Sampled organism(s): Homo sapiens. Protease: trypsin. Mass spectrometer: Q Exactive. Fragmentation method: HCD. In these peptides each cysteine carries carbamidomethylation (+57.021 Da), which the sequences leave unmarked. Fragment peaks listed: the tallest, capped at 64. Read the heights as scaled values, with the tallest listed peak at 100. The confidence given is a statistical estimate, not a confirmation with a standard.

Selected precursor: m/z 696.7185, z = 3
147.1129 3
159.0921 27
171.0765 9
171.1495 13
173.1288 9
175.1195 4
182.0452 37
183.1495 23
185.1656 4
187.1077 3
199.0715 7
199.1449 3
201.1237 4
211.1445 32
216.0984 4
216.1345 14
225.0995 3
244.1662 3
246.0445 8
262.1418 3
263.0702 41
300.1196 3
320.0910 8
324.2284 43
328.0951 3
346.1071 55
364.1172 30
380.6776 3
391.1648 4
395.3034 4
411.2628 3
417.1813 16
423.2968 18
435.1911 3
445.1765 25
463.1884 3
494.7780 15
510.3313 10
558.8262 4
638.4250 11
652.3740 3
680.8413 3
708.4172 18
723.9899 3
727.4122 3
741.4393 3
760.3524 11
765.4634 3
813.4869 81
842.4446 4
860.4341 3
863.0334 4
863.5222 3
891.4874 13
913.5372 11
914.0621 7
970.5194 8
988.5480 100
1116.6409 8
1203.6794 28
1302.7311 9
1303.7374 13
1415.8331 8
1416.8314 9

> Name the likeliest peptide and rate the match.
DM(ox)TVPILVSKPPVFTGKDK, 99%

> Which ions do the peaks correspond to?
147.1129	y1
173.1288	int(TV-CO)
183.1495	int(PI-CO)
187.1077	y3-NH3++
199.0715	b2-CH4SO
201.1237	int(TV)
211.1445	int(PI)
216.1345	int(SK)
262.1418	y2
263.0702	b2
300.1196	b3-CH4SO
324.2284	int(PIL)
346.1071	b3-H2O
364.1172	b3
411.2628	int(TVPI)
423.2968	int(VPIL)
435.1911	a4
445.1765	b4-H2O
463.1884	b4
494.7780	y9++
510.3313	int(PILVS)
558.8262	y10++
638.4250	int(PILVSK)
708.4172	y13++
813.4869	y15++
863.0334	y16++
891.4874	y8
913.5372	y17++
988.5480	y9
1116.6409	y10
1203.6794	y11
1302.7311	y12
1303.7374	y12 iso1
1415.8331	y13
1416.8314	y13 iso1

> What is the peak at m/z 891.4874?
The signal at m/z 891.4874 corresponds to y8, namely the last 8 residues (PVFTGKDK), charge 1+.